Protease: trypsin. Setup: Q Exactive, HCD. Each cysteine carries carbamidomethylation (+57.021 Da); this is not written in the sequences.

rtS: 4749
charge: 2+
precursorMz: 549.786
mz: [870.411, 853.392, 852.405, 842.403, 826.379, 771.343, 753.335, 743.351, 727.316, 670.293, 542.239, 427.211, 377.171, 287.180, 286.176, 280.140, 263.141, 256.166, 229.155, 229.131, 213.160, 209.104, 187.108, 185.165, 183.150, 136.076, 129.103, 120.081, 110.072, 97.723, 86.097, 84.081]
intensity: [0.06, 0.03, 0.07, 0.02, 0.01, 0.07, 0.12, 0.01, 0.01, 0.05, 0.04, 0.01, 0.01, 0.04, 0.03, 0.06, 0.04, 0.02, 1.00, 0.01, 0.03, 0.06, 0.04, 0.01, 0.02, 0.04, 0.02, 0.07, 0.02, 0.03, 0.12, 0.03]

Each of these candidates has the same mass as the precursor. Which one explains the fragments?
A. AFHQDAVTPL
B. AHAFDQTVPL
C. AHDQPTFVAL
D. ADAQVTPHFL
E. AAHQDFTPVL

AHAFDQTVPL, candidate B. Tally of matched b and y ions: 3 for A, 8 for B, 1 for C, 0 for D and 3 for E.

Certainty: 0.99
Identified fragments: 229.155 -> y2, 753.335 -> b7-H2O, 86.097 -> immonium L/I, 120.081 -> immonium F, 852.405 -> b8-H2O, 771.343 -> b7, 280.140 -> b3, 870.411 -> b8, 209.104 -> b2, 670.293 -> b6, 542.239 -> b5, 853.392 -> b8-NH3, 110.072 -> immonium H, 427.211 -> b4, 743.351 -> a7, 377.171 -> b7-H2O^2